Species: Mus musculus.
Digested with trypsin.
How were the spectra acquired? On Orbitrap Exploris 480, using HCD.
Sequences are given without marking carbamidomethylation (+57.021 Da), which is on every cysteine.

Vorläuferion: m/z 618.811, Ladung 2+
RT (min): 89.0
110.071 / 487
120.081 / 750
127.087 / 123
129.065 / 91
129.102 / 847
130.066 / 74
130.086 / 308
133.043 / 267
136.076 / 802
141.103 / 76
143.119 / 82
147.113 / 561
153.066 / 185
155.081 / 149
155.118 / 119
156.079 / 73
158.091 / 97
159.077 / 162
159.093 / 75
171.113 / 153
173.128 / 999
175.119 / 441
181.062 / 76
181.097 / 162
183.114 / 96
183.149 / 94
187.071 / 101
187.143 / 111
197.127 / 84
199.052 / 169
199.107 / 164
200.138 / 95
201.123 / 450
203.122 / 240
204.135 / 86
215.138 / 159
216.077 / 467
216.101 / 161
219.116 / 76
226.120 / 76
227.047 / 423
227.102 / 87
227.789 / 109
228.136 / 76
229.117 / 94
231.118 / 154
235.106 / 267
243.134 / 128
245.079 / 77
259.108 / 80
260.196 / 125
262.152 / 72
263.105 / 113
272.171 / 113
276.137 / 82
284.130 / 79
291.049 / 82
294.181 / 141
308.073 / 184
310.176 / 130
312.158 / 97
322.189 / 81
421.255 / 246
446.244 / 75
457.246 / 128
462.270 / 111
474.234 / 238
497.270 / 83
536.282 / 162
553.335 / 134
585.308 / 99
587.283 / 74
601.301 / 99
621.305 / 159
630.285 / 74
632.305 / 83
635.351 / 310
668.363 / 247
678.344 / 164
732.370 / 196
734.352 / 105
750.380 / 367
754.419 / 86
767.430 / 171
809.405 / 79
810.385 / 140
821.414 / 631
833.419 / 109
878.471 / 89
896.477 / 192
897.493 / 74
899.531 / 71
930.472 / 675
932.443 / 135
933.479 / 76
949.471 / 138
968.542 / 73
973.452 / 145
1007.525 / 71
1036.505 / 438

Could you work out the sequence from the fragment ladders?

Charge 2+ and m/z 618.811 put the neutral mass of the precursor at 1235.607 Da.

y-ion ladder, read starting at the C-terminus, from H2O plus a proton (19.018):
y1 175.119: +156.101 = R
y2 322.189: +147.070 = F
y3 421.255: +99.066 = V
y4 536.282: +115.027 = D
y5 635.351: +99.069 = V
y6 750.380: +115.029 = D
y7 821.414: +71.034 = A
y8 949.471: +128.057 = Q
y9 1036.505: +87.034 = S
Gap between the last y ion and the whole peptide (MH+): 200.11 = a gap that may be L/I + S, or T + V (this step gives no order)

That gives (200.11 Da)SQADVDVFR; these steps do not settle the rest.

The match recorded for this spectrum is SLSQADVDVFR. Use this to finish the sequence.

The gap of 200.11 is SL, calculated 200.116.
Calculated mass 1235.615 Da; observed 1235.607 Da.

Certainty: 0.99
Peak labels: immonium F = 120.081, y1-NH3 = 158.091, a2 = 173.128, y1 = 175.119, b2-H2O = 183.114, b2 = 201.123, y2 = 322.189, y3 = 421.255, y4 = 536.282, y5 = 635.351, y6-H2O = 732.370, y6 = 750.380, y7 = 821.414, y8-NH3 = 932.443, y8 = 949.471, y9 = 1036.505